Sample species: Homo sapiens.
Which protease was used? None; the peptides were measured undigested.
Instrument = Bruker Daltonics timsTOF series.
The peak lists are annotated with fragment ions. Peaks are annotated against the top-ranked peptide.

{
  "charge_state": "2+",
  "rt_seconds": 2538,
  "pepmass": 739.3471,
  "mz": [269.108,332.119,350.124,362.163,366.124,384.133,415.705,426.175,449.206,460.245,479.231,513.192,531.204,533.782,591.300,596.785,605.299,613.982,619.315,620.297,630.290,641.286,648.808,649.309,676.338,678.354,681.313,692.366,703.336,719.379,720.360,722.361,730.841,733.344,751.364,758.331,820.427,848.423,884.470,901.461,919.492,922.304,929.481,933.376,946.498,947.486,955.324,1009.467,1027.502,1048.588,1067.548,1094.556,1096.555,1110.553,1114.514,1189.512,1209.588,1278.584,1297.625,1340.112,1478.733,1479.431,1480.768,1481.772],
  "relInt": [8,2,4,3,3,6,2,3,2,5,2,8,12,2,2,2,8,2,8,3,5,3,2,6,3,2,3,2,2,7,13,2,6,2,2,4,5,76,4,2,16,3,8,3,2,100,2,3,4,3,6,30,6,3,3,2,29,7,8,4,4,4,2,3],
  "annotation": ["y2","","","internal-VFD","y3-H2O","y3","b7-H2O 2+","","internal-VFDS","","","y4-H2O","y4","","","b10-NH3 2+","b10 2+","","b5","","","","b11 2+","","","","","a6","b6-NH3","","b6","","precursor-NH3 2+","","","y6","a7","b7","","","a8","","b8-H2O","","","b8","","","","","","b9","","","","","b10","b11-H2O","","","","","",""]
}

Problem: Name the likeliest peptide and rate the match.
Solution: TVRDFTQVFDSY [firm, 99%]